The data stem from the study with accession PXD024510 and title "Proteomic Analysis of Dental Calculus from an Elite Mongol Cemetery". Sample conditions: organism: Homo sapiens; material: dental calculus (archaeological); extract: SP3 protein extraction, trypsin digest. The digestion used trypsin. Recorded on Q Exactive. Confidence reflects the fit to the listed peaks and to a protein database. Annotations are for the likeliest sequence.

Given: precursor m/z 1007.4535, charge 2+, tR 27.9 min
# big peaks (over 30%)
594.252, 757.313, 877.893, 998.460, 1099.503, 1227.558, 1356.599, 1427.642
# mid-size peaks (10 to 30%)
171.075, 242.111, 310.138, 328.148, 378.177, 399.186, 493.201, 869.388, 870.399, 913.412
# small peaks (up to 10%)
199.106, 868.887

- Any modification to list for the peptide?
  Yes, it has carbamidomethylation on C16.

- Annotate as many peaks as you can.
  378.18 y3, 493.20 y4, 594.25 y5, 757.31 y6, 870.40 y7, 998.46 y8, 1099.50 y9, 1227.56 y10, 1356.60 y11, 1427.64 y12, 877.89 y15²⁺, 913.41 y16²⁺, 868.89 y15-H2O²⁺, 869.39 y15-NH3²⁺, 171.08 b2-H2O, 242.11 b3-H2O, 199.11 int PT, 310.14 int PTE-H2O, 328.15 int PTE, 399.19 int APTE

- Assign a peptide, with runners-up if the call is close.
  1) STAPTEAEQTQIYTDC[Carbamidomethyl]AK, 99%